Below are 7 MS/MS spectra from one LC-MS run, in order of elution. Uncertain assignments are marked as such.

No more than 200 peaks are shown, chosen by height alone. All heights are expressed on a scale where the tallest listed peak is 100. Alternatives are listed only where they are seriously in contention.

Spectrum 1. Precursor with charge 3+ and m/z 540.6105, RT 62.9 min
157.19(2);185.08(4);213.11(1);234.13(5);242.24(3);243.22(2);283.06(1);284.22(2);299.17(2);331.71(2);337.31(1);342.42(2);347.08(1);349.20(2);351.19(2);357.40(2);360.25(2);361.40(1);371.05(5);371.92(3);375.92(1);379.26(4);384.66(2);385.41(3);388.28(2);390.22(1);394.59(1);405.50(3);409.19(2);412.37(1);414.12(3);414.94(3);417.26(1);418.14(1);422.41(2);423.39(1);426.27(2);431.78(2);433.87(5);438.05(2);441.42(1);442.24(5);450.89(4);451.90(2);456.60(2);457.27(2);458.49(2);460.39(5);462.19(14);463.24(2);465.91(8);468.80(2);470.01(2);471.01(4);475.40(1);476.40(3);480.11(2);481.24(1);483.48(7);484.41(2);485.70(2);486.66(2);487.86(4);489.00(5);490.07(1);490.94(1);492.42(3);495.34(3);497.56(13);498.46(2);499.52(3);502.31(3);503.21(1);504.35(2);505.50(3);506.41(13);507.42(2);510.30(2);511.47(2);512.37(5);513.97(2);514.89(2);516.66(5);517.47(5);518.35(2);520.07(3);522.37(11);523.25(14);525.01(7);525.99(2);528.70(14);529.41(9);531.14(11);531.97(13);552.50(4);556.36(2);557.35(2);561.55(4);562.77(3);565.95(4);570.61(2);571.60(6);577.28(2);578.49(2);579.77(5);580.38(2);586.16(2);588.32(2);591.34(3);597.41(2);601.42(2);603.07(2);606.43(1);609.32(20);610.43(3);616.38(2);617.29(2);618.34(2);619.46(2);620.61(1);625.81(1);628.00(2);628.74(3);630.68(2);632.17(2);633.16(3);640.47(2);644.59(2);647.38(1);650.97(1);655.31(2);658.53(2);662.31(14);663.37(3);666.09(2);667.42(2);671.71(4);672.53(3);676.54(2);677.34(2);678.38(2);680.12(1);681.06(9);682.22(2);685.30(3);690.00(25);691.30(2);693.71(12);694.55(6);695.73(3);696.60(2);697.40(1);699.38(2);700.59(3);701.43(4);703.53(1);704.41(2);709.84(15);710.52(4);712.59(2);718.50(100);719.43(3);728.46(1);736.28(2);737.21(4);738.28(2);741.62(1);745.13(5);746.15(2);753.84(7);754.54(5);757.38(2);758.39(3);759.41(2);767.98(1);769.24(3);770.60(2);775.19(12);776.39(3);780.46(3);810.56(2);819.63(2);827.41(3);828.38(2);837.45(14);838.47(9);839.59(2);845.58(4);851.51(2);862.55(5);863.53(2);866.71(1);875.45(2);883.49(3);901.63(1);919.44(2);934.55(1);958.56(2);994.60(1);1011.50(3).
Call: ALGNHIYNQFIN[+0.9840]SK
Probability correct: 99%
Ion assignments: b2 = 185.08, y2 = 234.13, b3 = 242.24, y3 = 349.20, y4 = 462.19, y4 isotope = 463.24, b9²⁺ = 506.41, y5 = 609.32, y5 isotope = 610.43, y11-H2O²⁺ = 681.06, y11²⁺ = 690.00, b12²⁺ = 693.71, y12-NH3²⁺ or y12-H2O²⁺ = 709.84, y12²⁺ = 718.50, y13²⁺ = 775.19, b8 = 883.49, b9 = 1011.50

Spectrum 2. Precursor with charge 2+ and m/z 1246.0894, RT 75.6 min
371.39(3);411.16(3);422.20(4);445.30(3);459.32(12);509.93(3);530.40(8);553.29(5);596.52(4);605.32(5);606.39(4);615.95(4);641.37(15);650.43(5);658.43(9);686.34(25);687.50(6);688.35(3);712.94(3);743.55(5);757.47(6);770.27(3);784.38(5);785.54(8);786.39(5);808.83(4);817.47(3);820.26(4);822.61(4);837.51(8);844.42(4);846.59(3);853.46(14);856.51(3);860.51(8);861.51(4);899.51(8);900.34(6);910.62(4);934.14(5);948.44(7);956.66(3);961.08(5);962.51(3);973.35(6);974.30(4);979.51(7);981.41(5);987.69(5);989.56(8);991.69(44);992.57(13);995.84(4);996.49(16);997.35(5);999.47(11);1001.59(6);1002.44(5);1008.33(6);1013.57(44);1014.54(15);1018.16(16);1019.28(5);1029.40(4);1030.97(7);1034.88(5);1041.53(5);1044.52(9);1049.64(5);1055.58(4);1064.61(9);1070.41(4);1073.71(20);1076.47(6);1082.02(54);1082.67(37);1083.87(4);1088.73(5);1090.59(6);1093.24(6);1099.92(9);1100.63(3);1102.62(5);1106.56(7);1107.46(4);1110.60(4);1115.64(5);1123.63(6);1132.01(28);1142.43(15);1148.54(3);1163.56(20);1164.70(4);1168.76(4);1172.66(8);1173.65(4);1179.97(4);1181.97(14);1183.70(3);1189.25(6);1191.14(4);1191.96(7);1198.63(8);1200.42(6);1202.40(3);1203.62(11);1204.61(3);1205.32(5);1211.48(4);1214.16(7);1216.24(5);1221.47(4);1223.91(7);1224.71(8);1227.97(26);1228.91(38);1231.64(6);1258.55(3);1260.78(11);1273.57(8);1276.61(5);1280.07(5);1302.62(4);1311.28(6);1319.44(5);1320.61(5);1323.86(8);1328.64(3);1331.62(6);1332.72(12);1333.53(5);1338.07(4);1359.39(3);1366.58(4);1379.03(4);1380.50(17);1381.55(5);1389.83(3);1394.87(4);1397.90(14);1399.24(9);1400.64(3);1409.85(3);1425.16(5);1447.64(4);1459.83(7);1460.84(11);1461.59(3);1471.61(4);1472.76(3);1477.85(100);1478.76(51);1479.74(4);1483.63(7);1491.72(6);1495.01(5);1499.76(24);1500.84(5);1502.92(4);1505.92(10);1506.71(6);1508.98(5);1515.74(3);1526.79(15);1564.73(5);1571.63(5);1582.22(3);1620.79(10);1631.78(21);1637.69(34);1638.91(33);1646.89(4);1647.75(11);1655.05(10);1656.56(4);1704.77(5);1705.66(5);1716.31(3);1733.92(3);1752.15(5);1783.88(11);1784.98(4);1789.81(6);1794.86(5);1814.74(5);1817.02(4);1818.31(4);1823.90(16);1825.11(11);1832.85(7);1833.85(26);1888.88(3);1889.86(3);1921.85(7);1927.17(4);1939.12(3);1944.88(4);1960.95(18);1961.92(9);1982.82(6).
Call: NNVKPNWC[+57.0215]PGC[+57.0215]GDFSVQAAIQK isolated at M+1
Probability correct: 95%
Ion assignments: y4 = 459.32, y5 = 530.40, y6-NH3 = 641.37, b6-NH3 = 650.43, y6 = 658.43, y7 = 757.47, b7 = 853.46, y9 = 991.69, y9 isotope = 992.57, b8-NH3 = 996.49, b8-NH3 isotope = 997.35, b8 = 1013.57, b8 isotope = 1014.54, y18²⁺ = 1018.16, y19²⁺ = 1082.02, b9 = 1110.60, y11 = 1163.56, y11 isotope = 1164.70, y14-H2O = 1459.83, y14-NH3 = 1460.84, y14 = 1477.85, y14 isotope = 1478.76, b13 = 1499.76, b13 isotope = 1500.84, y15-NH3 = 1620.79, y15 = 1637.69, y16 = 1823.90, b16 = 1832.85, b17 = 1960.95, b17 isotope = 1961.92

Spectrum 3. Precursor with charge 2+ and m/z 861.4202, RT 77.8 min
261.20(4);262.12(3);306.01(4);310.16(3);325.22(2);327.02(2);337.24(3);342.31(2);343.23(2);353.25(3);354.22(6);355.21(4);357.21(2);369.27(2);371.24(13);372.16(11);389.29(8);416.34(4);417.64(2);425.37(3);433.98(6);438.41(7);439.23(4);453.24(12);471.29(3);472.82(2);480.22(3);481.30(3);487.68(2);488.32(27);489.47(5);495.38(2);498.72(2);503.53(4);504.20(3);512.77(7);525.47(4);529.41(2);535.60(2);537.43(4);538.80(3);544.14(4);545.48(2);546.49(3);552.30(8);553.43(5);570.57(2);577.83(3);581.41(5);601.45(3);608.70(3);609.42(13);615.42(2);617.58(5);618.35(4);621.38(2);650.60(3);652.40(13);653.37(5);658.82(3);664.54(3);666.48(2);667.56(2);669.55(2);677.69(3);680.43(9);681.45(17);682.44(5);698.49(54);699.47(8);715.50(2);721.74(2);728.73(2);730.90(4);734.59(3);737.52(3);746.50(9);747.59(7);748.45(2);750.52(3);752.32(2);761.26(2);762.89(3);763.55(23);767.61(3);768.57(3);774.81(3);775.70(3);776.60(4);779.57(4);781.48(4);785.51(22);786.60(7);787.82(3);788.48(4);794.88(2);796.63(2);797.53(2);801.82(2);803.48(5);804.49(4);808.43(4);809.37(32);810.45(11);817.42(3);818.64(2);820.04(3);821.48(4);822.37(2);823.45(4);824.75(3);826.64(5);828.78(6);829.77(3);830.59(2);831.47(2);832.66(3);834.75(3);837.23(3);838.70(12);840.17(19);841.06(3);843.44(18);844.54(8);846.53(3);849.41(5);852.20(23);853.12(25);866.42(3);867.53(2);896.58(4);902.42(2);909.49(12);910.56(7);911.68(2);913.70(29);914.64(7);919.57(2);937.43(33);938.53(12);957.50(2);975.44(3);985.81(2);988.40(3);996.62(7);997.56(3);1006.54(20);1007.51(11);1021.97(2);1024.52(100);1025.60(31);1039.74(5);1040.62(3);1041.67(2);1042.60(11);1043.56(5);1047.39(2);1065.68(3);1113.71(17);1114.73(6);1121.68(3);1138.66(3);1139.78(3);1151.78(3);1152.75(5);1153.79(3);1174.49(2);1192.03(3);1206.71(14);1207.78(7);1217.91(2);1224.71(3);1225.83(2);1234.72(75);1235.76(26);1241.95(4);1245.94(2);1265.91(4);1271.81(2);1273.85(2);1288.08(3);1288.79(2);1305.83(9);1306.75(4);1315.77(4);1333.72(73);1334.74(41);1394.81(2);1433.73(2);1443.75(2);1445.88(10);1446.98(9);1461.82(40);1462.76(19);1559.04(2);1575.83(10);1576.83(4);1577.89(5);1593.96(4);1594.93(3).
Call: unidentified

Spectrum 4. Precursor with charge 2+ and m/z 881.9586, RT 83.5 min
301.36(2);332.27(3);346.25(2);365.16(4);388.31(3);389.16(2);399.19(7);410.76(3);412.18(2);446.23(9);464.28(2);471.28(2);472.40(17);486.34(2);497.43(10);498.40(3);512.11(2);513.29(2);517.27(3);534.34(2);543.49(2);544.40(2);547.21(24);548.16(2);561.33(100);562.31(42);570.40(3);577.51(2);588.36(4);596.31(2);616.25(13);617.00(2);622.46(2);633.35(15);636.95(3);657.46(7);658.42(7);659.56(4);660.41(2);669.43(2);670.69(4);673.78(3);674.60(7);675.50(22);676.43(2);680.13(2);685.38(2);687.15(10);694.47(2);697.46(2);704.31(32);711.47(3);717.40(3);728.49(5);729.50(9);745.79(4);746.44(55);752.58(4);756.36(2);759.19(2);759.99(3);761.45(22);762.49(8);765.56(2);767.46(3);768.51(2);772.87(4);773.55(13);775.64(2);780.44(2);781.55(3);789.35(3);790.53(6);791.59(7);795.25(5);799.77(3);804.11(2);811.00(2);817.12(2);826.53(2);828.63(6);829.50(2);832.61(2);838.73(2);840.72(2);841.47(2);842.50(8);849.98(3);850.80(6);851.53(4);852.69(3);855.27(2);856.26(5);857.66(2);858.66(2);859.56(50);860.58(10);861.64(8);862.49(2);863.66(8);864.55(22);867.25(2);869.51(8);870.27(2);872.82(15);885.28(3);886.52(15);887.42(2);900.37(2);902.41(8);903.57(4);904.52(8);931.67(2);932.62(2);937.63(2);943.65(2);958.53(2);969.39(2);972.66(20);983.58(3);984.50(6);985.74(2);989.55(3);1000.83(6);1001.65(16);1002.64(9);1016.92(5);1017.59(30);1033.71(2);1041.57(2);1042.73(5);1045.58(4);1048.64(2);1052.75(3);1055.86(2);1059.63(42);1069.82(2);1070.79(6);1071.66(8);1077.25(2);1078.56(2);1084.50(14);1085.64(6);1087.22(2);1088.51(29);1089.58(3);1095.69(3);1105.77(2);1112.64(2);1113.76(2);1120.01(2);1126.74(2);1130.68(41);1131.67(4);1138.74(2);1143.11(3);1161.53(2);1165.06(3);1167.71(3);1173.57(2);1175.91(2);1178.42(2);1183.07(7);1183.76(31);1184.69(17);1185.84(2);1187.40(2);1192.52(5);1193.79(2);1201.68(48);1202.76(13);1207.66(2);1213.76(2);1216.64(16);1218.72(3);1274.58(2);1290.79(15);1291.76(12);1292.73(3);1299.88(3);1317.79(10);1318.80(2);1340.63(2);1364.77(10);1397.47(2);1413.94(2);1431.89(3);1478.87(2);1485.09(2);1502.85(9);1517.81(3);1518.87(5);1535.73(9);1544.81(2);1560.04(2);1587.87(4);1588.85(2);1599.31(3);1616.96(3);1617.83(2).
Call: [+57.0215]-VAGNYAASLLAQTNANK
Probability correct: 75%
Ion assignments: y3 = 332.27, b4 = 399.19, y4 = 446.23, a5 = 534.34, y5 = 547.21, y5 isotope = 548.16, b6-NH3 = 616.25, b6 = 633.35, y6 = 675.50, b7 = 704.31, y7 = 746.44, y8-NH3 = 842.50, y8 = 859.56, y8 isotope = 860.58, precursor-H2O²⁺ = 872.82, b9-H2O = 886.52, b9 = 904.52, y9 = 972.66, b10 = 1017.59, y10-H2O = 1041.57, y10 = 1059.63, b11-NH3 = 1071.66, b11 = 1088.51, b11 isotope = 1089.58, y11 = 1130.68, y11 isotope = 1131.67, y12 = 1201.68, y12 isotope = 1202.76, b12 = 1216.64, b13 = 1317.79, b13 isotope = 1318.80, y13 = 1364.77, y14 = 1478.87, b15 = 1502.85, y15-H2O = 1517.81, y15 = 1535.73

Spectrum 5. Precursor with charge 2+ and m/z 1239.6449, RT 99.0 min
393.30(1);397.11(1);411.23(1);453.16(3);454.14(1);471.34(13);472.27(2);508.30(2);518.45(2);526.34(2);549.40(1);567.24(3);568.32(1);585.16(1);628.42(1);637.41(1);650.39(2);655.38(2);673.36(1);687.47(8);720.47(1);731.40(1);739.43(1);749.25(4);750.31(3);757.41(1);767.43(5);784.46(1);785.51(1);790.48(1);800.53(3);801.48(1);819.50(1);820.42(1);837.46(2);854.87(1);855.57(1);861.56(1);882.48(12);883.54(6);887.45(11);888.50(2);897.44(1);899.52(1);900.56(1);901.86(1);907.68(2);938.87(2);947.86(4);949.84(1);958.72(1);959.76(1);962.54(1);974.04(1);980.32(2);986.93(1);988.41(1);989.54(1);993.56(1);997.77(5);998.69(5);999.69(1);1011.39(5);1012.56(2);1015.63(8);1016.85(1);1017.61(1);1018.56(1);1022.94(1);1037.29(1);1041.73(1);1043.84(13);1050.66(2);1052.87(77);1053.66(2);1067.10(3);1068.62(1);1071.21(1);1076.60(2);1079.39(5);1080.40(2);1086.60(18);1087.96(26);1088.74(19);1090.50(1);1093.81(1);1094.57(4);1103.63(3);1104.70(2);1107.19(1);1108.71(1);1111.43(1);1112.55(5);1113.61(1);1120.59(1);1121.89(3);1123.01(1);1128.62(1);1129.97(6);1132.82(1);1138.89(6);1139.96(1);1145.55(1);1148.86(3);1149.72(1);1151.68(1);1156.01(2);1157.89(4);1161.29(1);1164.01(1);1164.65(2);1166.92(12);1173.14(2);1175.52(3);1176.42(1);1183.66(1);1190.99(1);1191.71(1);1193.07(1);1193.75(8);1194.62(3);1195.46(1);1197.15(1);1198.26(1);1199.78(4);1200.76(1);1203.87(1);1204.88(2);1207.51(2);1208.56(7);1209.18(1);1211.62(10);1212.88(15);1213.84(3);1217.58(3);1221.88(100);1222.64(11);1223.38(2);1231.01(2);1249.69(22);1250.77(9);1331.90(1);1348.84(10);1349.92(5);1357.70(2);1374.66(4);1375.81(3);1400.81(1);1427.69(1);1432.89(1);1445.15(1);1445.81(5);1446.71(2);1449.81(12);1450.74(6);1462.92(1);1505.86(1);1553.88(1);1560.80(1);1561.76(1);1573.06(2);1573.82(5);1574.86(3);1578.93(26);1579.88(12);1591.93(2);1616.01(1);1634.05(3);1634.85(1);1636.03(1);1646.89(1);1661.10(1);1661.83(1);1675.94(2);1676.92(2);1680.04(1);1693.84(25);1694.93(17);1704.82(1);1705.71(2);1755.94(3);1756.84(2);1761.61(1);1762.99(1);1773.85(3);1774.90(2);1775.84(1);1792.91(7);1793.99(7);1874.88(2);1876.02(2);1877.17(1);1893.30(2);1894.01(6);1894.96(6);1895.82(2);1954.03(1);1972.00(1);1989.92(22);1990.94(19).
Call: W[+15.9949]TAPLTVDETVYAQSLTDKPVK
Probability correct: 75%
Ion assignments: y4 = 471.34, b5-H2O = 567.24, y6 = 687.47, b7-H2O = 767.43, y7 = 800.53, y7 isotope = 801.48, b8-H2O = 882.48, b8-H2O isotope = 883.54, y8 = 887.45, y8 isotope = 888.50, b9-H2O = 1011.39, b9-H2O isotope = 1012.56, y9 = 1015.63, y19-H2O²⁺ = 1043.84, y19²⁺ = 1052.87, y10 = 1086.60, y20²⁺ = 1087.96, b10-H2O = 1112.55, b10-H2O isotope = 1113.61, b21²⁺ = 1166.92, b11-H2O = 1211.62, y11 = 1249.69, y11 isotope = 1250.77, y12 = 1348.84, y12 isotope = 1349.92, b12-H2O = 1374.66, b12-H2O isotope = 1375.81, b13-H2O = 1445.81, b13-H2O isotope = 1446.71, y13 = 1449.81, y13 isotope = 1450.74, b14-H2O = 1573.82, y14 = 1578.93, y14 isotope = 1579.88, y15-NH3 = 1676.92, y15 = 1693.84, y15 isotope = 1694.93, b16-H2O = 1773.85, y16 = 1792.91, y16 isotope = 1793.99, y17 = 1894.01, y17 isotope = 1894.96, b18-H2O = 1989.92

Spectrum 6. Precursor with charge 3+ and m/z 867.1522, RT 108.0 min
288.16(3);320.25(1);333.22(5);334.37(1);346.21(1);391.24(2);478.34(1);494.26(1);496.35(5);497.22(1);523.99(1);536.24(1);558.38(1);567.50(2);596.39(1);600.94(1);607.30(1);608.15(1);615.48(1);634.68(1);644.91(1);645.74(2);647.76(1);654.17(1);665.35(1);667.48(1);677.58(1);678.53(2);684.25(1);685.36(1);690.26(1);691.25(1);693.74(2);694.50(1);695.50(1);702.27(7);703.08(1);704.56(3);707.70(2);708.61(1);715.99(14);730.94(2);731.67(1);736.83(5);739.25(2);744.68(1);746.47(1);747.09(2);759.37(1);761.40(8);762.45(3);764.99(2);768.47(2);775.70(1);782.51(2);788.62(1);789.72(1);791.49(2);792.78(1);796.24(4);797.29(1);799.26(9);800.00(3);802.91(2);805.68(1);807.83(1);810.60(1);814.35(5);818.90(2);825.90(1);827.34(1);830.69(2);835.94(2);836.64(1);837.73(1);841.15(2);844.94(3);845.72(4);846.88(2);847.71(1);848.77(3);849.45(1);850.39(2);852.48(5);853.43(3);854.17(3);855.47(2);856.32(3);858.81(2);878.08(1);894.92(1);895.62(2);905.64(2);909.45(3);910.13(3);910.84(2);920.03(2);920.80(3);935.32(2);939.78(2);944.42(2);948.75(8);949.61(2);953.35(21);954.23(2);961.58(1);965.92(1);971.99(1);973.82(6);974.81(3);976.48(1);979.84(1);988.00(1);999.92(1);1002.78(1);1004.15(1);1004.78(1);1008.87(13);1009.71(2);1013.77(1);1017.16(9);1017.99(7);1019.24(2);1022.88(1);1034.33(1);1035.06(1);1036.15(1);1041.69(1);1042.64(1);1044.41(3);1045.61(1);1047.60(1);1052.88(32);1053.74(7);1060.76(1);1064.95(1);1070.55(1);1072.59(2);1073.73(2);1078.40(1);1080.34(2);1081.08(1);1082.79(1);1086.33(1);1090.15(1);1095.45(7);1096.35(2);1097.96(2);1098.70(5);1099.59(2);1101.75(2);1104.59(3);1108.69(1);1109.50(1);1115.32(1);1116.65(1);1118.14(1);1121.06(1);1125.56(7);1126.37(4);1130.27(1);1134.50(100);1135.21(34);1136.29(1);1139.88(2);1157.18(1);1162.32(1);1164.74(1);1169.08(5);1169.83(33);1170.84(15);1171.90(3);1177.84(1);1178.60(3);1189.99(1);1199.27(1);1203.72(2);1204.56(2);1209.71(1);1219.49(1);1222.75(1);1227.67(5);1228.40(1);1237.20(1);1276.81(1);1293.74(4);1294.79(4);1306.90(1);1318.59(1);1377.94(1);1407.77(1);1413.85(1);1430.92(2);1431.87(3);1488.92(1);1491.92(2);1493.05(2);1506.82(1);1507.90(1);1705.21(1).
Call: [+57.0215]-FKYAQSLNVNAHPVIVGPITFVK
Probability correct: 65%
Also possible: FK[+57.0215]YAQSLNVNAHPVIVGPITFVK (10%)
The peaks do not settle the modification site.
Ion assignments for the leading candidate: b2 = 333.22, b3 = 496.35, b3 isotope = 497.22, y6 = 704.56, b12²⁺ = 715.99, y7 = 761.40, y7 isotope = 762.45, b6 = 782.51, y15²⁺ = 796.24, y22³⁺ = 799.26, b16²⁺ = 920.03, b17²⁺ = 948.75, y18²⁺ = 953.35, y9 = 973.82, y9 isotope = 974.81, y19²⁺ = 1017.16, y20²⁺ = 1052.88, y21²⁺ = 1134.50, y11 = 1169.83, y11 isotope = 1170.84, b11 = 1293.74, b11 isotope = 1294.79, b12 = 1430.92

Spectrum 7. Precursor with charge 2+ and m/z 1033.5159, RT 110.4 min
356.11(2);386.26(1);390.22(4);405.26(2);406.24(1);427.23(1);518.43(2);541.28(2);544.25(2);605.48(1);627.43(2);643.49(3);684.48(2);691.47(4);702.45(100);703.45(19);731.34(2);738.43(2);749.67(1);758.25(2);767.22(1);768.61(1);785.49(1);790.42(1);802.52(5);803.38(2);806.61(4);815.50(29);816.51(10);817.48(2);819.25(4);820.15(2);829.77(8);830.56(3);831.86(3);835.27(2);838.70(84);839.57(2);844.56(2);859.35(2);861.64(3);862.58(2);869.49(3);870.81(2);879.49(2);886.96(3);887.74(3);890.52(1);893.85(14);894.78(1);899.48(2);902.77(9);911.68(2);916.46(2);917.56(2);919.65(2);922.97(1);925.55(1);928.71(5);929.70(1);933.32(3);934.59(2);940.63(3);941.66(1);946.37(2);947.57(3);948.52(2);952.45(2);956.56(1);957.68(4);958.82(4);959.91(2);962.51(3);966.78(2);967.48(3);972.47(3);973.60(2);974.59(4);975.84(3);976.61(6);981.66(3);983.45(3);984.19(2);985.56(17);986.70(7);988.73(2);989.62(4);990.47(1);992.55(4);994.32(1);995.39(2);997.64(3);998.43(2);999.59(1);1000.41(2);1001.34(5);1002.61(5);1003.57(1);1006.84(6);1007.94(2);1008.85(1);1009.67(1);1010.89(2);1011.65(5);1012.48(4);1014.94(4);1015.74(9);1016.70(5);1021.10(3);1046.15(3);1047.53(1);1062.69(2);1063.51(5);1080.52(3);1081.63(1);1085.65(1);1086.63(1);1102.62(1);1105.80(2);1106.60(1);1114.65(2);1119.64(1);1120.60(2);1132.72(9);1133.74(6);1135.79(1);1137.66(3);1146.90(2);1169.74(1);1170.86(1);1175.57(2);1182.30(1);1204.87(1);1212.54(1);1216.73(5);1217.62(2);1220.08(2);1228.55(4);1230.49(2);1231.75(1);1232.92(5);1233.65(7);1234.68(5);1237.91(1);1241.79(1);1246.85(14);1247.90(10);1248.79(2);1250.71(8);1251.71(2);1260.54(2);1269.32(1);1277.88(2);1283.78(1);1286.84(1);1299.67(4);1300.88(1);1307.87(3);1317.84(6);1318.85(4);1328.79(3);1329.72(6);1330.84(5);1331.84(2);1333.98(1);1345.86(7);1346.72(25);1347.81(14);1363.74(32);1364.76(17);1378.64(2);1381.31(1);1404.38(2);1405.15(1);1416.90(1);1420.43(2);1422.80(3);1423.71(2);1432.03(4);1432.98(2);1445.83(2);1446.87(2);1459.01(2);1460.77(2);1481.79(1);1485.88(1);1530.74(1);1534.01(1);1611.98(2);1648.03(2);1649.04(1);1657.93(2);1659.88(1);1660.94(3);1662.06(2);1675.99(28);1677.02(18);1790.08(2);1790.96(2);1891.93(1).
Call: NFQPM[+15.9949]NANFGLLPSLETR isolated at M+1
Probability correct: 95%
Ion assignments: b3 = 390.22, y3 = 405.26, y4 = 518.43, y6-H2O = 684.48, y6 = 702.45, y6 isotope = 703.45, b7-NH3 = 802.52, b7-NH3 isotope = 803.38, y7 = 815.50, y7 isotope = 816.51, y15²⁺ = 838.70, y16-H2O²⁺ = 893.85, y16²⁺ = 902.77, b8-NH3 = 916.46, b8-NH3 isotope = 917.56, y8 = 928.71, y8 isotope = 929.70, b8 = 933.32, y9 = 985.56, y9 isotope = 986.70, b9-NH3 = 1063.51, b9 = 1080.52, b9 isotope = 1081.63, b10-NH3 = 1120.60, y10 = 1132.72, y10 isotope = 1133.74, b10 = 1137.66, b11-NH3 = 1233.65, b11-NH3 isotope = 1234.68, y11 = 1246.85, y11 isotope = 1247.90, b11 = 1250.71, b11 isotope = 1251.71, y12 = 1317.84, y12 isotope = 1318.85, b12-H2O = 1345.86, b12-NH3 = 1346.72, b12-NH3 isotope = 1347.81, b12 = 1363.74, b12 isotope = 1364.76, b15 = 1660.94, b15 isotope = 1662.06, y15 = 1675.99, y15 isotope = 1677.02, b16 = 1790.08, b16 isotope = 1790.96

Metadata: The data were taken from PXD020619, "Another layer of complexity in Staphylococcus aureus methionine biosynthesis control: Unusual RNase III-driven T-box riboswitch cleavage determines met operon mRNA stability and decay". Material from Staphylococcus aureus subsp. aureus str. Newman was analysed. Digestion was done with trypsin. The technique used to fragment the peptides was CID. Fragment tolerance: 0.5 m/z.